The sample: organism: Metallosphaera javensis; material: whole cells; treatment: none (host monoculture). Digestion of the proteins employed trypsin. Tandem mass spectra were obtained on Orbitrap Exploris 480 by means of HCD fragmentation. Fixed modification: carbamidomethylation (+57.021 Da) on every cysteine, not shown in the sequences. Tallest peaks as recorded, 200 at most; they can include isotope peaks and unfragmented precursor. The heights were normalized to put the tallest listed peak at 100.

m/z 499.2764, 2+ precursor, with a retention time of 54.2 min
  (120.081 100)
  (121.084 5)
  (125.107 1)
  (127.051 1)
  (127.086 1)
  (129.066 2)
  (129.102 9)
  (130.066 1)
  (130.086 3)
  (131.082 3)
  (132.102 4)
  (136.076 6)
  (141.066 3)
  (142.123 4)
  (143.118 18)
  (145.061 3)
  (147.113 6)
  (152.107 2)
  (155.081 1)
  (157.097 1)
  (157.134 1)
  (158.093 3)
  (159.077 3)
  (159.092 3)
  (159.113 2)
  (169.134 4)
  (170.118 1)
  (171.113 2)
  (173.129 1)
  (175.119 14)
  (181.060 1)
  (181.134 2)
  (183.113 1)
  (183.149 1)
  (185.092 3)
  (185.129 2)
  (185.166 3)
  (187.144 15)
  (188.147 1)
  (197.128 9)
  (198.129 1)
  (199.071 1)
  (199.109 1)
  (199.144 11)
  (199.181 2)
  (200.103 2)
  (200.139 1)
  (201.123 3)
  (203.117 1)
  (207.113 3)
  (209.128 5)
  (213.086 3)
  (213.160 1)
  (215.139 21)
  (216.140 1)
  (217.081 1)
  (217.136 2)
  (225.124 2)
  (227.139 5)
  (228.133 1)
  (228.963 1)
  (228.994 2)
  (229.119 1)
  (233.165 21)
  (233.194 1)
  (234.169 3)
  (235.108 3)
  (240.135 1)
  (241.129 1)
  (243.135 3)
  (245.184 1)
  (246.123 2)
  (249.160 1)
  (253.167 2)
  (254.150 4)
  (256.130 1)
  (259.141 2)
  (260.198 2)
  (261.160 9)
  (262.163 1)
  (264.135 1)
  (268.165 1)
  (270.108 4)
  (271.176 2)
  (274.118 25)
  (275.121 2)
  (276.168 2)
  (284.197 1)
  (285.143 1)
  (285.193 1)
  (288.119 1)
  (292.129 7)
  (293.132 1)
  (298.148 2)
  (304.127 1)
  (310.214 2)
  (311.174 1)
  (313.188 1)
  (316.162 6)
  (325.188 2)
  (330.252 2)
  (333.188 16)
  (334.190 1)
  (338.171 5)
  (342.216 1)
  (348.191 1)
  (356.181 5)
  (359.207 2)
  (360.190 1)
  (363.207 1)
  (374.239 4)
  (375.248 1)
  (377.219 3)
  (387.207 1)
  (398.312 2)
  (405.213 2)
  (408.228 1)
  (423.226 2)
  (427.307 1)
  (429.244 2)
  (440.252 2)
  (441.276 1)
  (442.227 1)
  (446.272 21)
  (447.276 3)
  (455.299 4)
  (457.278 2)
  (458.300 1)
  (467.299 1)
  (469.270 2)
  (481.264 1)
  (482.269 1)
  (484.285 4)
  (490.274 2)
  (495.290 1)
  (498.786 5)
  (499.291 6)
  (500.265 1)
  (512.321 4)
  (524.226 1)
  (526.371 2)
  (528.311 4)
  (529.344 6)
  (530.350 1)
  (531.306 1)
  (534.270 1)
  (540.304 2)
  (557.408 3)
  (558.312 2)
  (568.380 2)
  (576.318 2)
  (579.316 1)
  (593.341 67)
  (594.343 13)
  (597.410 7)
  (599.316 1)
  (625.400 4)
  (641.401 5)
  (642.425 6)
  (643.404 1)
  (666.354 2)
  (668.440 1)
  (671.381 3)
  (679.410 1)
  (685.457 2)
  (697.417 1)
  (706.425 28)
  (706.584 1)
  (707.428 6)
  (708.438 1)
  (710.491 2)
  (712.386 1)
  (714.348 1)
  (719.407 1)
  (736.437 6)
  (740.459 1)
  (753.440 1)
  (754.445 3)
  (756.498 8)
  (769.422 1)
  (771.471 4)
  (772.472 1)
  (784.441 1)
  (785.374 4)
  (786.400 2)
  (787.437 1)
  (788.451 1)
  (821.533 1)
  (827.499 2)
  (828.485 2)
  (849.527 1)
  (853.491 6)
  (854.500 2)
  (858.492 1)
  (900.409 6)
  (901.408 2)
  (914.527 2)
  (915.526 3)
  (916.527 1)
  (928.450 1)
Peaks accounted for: y1 +R (175.119), y2 +T (276.168), y3 +G (333.188), y4 +L (446.272), y5 +F (593.341), y6 +I (706.425), y7 +F (853.491), b2 +GS (145.061), b3 +F (292.129), b4 +I (405.213), y1-17 (158.093), y2-17 (259.141), y3-17 (316.162), y4-17 (429.244), y5-17 (576.318), b2-18 (127.051), b3-18 (274.118), b5-18 (534.270), a3 (264.135), a4 (377.219), parent-18(2+) (490.274), int GT-28 (131.082), int GT-18 (141.066), int LG-28 (143.118), int GT (159.077), int LG (171.113), int SF-28 (207.113), int FI-28 (233.165), int SF (235.108), int FI (261.160), int SFI (348.191), int FIF (408.228), immonium F (120.081), immonium F+i (121.084), int FI-28+i (234.169), int FI+i (262.163), b3-18+i (275.121), b3+i (293.132), y3+i (334.190), y4+i (447.276), y5+i (594.343), y6+i (707.428), y6+2i (708.438), y7+i (854.500)
Putative peptide: GSFIFLGTR
Assignment confidence: 0.99
Chemical formula: C47H72N12O12 | Error: -1.0 ppm | Explained intensity: 52% | Precursor neutral mass: 996.538 Da | Order not shown by the fragments: G1-S2